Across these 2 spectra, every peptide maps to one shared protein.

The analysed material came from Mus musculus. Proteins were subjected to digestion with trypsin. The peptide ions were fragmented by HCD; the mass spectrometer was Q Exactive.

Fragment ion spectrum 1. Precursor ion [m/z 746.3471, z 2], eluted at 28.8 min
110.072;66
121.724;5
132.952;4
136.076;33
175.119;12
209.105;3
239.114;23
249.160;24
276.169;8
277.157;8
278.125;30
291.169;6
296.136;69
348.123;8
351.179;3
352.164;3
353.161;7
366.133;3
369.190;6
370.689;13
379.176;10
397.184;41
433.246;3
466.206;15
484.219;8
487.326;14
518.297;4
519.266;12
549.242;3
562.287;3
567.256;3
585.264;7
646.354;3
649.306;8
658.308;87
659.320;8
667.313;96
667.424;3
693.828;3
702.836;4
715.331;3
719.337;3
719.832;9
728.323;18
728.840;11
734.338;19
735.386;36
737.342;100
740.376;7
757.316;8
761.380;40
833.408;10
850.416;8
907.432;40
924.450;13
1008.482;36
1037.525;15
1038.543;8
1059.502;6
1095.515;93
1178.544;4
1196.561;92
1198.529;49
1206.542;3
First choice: SAHTSTGDGTAMVTR, 99%
Annotation: 110.072 imm. H | 175.119 y1 | 209.105 int(AH) | 239.114 int(HT) | 276.169 y2 | 278.125 b3-H2O | 296.136 b3 | 369.190 a4 | 379.176 b4-H2O | 397.184 b4 | 466.206 b5-H2O | 484.219 b5 | 567.256 b6-H2O | 585.264 b6 | 658.308 y13-H2O++ | 667.313 y13++ | 693.828 y14-H2O++ | 702.836 y14++ | 735.386 y7 | 737.342 precursor-H2O++ | 757.316 b8 | 850.416 y8 | 907.432 y9 | 1008.482 y10 | 1095.515 y11 | 1178.544 y12-H2O | 1196.561 y12 | 1198.529 b13-H2O

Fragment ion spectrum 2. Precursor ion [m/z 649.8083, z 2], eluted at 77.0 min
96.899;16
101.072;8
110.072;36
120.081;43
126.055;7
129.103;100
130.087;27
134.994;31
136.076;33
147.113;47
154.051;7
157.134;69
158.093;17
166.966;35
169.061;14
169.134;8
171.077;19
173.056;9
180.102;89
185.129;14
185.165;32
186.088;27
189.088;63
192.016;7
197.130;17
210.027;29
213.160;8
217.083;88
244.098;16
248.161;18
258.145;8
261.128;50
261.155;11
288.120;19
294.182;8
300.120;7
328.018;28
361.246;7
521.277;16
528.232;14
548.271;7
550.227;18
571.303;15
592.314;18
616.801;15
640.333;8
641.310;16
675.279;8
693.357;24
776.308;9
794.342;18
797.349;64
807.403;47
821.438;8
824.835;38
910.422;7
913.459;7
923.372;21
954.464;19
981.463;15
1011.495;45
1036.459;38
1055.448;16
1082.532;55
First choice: SEAGFNTAC[+57.0215]LTK, 99%
Annotation: 120.081 imm. F | 129.103 y1-H2O | 130.087 y1-NH3 | 147.113 y1 | 189.088 a2 | 217.083 b2 | 248.161 y2 | 288.120 b3 | 361.246 y3 | 521.277 y4 | 592.314 y5 | 693.357 y6 | 807.403 y7 | 1011.495 y9 | 1082.532 y10

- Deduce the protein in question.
  Succinate dehydrogenase [ubiquinone] flavoprotein subunit, mitochondrial (Sdha, Q8K2B3).

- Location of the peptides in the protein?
  SEAGFNTACLTK (81-92), SAHTSTGDGTAMVTR (268-282).

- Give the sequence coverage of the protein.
  Covered: 27 of 664 residues = 4%.